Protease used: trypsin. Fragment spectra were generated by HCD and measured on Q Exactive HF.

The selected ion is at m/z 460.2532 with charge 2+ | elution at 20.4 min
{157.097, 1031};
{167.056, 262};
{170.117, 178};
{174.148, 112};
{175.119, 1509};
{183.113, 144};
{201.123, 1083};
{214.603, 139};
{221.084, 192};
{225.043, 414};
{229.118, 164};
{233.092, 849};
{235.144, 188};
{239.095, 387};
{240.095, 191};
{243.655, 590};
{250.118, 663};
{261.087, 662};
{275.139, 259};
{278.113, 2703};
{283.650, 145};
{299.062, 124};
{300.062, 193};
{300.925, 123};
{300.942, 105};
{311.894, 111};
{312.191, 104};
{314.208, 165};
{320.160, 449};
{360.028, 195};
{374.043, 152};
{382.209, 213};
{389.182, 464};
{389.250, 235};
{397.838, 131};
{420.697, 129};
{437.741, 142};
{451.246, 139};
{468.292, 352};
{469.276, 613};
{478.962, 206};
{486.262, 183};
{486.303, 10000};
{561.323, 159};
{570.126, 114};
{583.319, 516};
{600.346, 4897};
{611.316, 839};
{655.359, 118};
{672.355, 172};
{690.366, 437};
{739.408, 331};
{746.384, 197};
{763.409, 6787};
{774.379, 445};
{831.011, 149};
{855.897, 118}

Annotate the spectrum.
157.10 (b2); 175.12 (y1); 250.12 (int YN-CO); 278.11 (int YN); 312.19 (int PK(+86.04)); 320.16 (b3); 382.21 (y5²⁺); 389.25 (y2); 451.25 (precursor-H2O²⁺); 468.29 (y3-H2O); 469.28 (y3-NH3); 486.30 (y3); 583.32 (y4-NH3); 600.35 (y4); 746.38 (y5-NH3); 763.41 (y5)

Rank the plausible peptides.
- GVYNPK(+86.04)R 90%

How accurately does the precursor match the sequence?
The calculated m/z is 460.2534, so the error is -0.5 ppm.

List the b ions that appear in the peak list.
b2 and b3.

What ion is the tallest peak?
The identity of the m/z 486.303 peak is y3: the last 3 residues (PKR), charge 1+.

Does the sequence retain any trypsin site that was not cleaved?
Missed sites: 0.